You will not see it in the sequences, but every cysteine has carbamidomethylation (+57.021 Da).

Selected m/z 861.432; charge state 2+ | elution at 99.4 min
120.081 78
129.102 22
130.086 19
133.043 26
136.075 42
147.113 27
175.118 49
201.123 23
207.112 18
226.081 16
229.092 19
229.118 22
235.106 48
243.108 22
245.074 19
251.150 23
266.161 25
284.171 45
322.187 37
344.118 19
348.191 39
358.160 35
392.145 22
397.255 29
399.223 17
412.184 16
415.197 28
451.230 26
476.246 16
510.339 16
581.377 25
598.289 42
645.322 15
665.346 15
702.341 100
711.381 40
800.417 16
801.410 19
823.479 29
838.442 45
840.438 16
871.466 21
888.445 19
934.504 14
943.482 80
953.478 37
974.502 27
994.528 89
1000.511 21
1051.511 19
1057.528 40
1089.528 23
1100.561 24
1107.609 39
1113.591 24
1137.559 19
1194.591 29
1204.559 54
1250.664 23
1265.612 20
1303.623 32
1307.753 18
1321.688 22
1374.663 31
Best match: unidentified
Neutral mass: 1720.849 Da

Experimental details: This one is from Mus musculus. Conditions of this sample: genotype: wild type. For digestion, trypsin was used. The mass spectrometer used was Q Exactive Plus, with HCD as the fragmentation method.